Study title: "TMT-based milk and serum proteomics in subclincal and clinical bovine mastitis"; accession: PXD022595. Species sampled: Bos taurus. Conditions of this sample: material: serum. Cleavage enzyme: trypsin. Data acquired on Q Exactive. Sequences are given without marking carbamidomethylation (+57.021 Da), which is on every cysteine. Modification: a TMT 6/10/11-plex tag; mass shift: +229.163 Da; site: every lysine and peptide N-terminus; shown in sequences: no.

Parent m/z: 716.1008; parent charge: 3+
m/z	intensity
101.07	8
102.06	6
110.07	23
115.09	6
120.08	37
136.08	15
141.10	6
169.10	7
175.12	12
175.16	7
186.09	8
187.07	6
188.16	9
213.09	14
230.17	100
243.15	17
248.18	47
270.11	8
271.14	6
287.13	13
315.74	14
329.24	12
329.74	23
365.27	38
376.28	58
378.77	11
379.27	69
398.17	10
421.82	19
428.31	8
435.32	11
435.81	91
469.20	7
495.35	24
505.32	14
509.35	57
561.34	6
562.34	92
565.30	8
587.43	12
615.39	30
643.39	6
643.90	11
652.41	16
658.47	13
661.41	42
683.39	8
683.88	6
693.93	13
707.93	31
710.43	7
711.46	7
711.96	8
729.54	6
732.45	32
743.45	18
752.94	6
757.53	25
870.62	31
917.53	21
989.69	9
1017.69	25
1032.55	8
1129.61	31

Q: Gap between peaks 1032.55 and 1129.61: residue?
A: The spacing comes out at 97.06. That corresponds to proline (P), residue mass 97.05.

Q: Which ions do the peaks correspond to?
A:
* 101.07 = Q immonium
* 102.06 = E immonium
* 120.08 = F immonium
* 186.09 = int. GQ
* 187.07 = int. GE
* 213.09 = int. PD
* 230.17 = cleaved tag
* 270.11 = int. PDG
* 329.74 = b2++
* 376.28 = y1
* 379.27 = b3++
* 398.17 = int. PDGQ
* 435.81 = b4++
* 469.20 = int. PDGQA
* 505.32 = y2
* 509.35 = b5++
* 562.34 = y3
* 565.30 = y9++
* 587.43 = b1
* 615.39 = b7++
* 643.39 = y4-H2O
* 643.90 = b8++
* 658.47 = b2
* 661.41 = y4
* 707.93 = b9++
* 710.43 = prec-NH3+++
* 729.54 = a3
* 732.45 = y5
* 743.45 = b10++
* 757.53 = b3
* 870.62 = b4
* 917.53 = y7
* 989.69 = a5
* 1017.69 = b5
* 1032.55 = y8
* 1129.61 = y9

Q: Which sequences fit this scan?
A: KAVLFPDGQAVGEK
Confidence in the match: 0.99

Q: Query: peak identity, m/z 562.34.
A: Peak at m/z 562.34, assigned y3: the last 3 residues (GEK), charge 1+.

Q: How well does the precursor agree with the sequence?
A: m/z (calc) = 716.0995; error = +1.8 ppm.